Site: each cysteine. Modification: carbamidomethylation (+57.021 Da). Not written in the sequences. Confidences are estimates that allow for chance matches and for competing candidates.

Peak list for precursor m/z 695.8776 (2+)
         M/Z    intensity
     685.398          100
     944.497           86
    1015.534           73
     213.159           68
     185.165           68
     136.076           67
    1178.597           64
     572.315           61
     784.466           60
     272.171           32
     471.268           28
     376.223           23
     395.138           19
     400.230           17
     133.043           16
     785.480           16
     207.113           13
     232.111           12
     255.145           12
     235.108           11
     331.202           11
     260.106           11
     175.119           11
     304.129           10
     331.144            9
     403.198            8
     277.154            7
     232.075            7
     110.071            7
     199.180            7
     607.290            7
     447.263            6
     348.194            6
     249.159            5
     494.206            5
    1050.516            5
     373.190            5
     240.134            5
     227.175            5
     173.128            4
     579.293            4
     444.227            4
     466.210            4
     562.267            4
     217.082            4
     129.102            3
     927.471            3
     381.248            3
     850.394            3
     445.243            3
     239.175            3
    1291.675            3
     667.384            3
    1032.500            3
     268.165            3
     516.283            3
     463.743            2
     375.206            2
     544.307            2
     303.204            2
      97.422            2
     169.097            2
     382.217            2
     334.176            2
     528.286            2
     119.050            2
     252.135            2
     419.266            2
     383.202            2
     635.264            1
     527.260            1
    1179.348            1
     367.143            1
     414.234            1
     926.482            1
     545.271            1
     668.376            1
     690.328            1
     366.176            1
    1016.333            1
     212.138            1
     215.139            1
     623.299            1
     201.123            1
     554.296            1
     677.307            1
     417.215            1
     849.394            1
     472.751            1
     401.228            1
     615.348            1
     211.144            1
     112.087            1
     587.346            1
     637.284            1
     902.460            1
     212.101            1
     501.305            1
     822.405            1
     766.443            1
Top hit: VLYACVLTAQPR 99%
PTMs: only the fixed ones
Elemental formula: C62H103N17O17S
Matched intensity: 87%
Bond coverage: 11 of 11
Neutral mass: 1389.741 Da
Order not shown by the fragments: none
Peak annotations:
- y6, 685.40
- y8, 944.50
- y9, 1015.53
- b2, 213.16
- a2, 185.17
- Imm-Y, 136.08
- y10, 1178.60
- y5, 572.32
- y7, 784.47
- y2, 272.17
- y4, 471.27
- b3, 376.22
- int YAC, 395.14
- y3, 400.23
- Imm-C(cam), 133.04
- y7 13C, 785.48
- int YA-CO, 207.11
- int CV-CO, 232.11
- y2-NH3, 255.15
- int YA, 235.11
- int CV, 260.11
- y1, 175.12
- int ACV, 331.14
- int LY, 277.15
- int AC, 232.08
- b5, 607.29
- b4, 447.26
- int LYA, 348.19
- int LY-CO, 249.16
- int YACV, 494.21
- int CVL, 373.19
- a5, 579.29
- int ACVL, 444.23
- y8-NH3, 927.47
- y11, 1291.68
- y6-H2O, 667.38
- y8-H2O++, 463.74
- y3-H2O, 382.22
- a4, 419.27
- y3-NH3, 383.20
- int LTAQ, 414.23
- y8-H2O, 926.48
- y6-NH3, 668.38
- int LT, 215.14
- y8++, 472.75
- y3 13C, 401.23
- Imm-R-NH3, 112.09

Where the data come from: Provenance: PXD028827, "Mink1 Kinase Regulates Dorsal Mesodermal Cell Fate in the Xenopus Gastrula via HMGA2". In terms of species, the sample is from Xenopus tropicalis. The sample: material: whole embryo lysate, soluble fraction; genotype: mink1 crispant; treatment: Cas9 with mink1 sgRNA injection; time: stage 12. Instrument | LTQ Orbitrap Elite.